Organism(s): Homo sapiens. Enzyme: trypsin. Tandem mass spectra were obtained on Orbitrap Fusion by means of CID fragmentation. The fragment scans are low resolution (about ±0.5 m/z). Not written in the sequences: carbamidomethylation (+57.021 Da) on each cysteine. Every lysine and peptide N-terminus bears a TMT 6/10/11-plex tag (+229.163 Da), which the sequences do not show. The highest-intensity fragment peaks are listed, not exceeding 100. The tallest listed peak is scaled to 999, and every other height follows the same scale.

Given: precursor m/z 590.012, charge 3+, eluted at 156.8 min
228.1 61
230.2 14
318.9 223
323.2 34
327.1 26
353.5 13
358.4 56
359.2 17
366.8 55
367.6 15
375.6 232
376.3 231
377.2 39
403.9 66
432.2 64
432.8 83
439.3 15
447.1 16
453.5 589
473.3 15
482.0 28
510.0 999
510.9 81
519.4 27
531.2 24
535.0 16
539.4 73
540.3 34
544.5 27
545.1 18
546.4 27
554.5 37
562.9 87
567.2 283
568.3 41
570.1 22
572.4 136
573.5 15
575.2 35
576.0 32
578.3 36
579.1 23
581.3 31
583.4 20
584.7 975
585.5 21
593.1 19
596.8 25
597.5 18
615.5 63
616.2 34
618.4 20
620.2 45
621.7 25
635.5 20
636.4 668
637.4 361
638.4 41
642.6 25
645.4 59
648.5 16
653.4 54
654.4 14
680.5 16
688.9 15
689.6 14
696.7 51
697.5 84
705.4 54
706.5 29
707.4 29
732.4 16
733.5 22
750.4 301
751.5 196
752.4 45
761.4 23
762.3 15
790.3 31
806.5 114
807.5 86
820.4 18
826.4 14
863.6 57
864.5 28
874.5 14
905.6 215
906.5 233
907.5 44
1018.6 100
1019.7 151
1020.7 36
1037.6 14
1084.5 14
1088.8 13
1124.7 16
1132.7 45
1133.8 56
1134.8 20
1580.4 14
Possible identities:
* GLFCVVINPYK - almost certain, 99%
Matched intensity: 55%
Bond coverage: 6 of 10
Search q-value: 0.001
Neutral mass: 1767.014 Da
Residues the ladder does not order: G1-V5
Peak assignments: 376.3 (y1 +K); 539.4 (y2 +Y); 636.4 (y3 +P); 318.9 (y3^2); 750.4 (y4 +N); 375.6 (y4^2); 863.6 (y5 +I); 432.2 (y5^2); 482.0 (y6^2 +V); 806.5 (b5); 403.9 (b5^2); 905.6 (b6 +V); 453.5 (b6^2); 1018.6 (b7 +I); 510.0 (b7^2); 1132.7 (b8 +N); 567.2 (b8^2); 615.5 (b9^2 +P); 519.4 (a3); 377.2 (y1 iso1); 540.3 (y2 iso1); 637.4 (y3 iso1); 864.5 (y5 iso1)